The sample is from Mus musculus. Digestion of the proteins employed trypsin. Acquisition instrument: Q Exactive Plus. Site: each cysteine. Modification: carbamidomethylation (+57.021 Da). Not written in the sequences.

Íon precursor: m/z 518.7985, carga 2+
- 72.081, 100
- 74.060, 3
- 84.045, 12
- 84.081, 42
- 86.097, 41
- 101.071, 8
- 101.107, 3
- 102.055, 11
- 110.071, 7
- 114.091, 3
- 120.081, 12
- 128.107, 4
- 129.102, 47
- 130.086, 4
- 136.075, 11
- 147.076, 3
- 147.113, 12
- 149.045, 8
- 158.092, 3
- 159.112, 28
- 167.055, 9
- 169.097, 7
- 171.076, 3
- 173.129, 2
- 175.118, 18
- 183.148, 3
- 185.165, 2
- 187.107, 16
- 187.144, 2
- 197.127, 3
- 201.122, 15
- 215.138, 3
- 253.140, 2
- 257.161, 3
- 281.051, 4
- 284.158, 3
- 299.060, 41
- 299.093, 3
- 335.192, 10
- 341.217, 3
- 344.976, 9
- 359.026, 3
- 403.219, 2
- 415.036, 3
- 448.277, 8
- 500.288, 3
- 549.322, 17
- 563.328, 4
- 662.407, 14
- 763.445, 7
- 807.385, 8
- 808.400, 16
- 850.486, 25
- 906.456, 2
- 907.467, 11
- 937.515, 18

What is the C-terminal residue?
Residue: lysine (K).

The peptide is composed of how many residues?
The peptide has 10 residues.

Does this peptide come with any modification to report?
No.

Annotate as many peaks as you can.
* 72.081 = V immonium
* 74.060 = T immonium
* 84.081 = K-NH3 immonium
* 86.097 = L/I immonium
* 101.107 = K immonium
* 129.102 = y1-H2O+
* 130.086 = y1-NH3+
* 147.113 = y1+
* 159.112 = a2+
* 169.097 = b2-H2O+
* 187.107 = b2+
* 187.144 = int TL-CO
* 197.127 = int TL-H2O
* 215.138 = int TL
* 335.192 = y3+
* 403.219 = int STLT
* 448.277 = y4+
* 549.322 = y5+
* 662.407 = y6+
* 850.486 = y8+
* 937.515 = y9+

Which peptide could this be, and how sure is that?
1) VSSTLTLTSK - 0.99

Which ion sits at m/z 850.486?
Ion: y8+. m/z: 850.486. Corresponds to the last 8 residues (STLTLTSK), charge 1+.

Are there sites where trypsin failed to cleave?
None present.